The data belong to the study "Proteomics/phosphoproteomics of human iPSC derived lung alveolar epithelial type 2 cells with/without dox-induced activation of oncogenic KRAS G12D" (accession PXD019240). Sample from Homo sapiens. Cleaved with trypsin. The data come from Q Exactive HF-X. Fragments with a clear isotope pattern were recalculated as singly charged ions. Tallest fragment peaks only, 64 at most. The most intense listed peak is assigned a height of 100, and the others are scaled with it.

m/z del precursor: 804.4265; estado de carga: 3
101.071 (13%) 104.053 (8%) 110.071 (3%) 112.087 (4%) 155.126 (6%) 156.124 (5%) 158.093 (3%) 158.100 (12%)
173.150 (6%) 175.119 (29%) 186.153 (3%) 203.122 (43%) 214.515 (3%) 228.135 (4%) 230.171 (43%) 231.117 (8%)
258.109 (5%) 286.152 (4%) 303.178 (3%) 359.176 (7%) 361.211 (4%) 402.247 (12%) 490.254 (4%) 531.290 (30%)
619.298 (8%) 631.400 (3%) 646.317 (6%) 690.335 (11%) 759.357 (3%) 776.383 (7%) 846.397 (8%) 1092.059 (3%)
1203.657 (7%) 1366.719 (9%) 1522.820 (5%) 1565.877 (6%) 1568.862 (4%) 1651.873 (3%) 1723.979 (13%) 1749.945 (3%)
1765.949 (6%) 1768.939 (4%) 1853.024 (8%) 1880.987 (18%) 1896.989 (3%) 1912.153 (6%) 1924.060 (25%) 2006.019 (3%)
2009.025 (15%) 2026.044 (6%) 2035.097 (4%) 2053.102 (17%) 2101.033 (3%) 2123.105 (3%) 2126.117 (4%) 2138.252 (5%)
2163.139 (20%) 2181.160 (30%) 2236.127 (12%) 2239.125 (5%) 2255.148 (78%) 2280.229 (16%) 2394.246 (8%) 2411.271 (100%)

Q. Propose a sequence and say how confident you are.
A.
1) MVQEAEK[TMT6plex]YK[TMT6plex]AEDEVQR: near certain, 99%

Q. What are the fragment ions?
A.
p	2411.271
whole tag	230.171
a2	203.122
y4	531.290
y14	2181.160
y1	175.119
y12	1924.060
y14-H2O	2163.139
b12	1880.987
y13	2053.102
y15	2280.229
y10	1723.979
imm(Q)	101.071
y3	402.247
y9	1366.719
imm(M)	104.053
y11	1853.024
b2	231.117
y7	846.397
b3	359.176
y8	1203.657
y5	646.317
b11	1765.949
b9	1565.877
int QE	258.109
y2-NH3	286.152
int VQ	228.135
y13-H2O	2035.097
imm(R-NH3)	112.087
y1-NH3	158.093
y2	303.178

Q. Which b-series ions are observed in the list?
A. b2, b3, b9, b11 and b12.

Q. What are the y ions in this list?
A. y1, y2, y3, y4, y5, y7, y8, y9, y10, y11, y12, y13, y14 and y15.

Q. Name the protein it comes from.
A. Heat shock 70 kDa protein 1A (HSPA1A, P0DMV8), residues 518 to 533.

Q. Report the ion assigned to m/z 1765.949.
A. The signal at m/z 1765.949 corresponds to b11, namely the first 11 residues (MVQEAEKYKAE), charge 1+.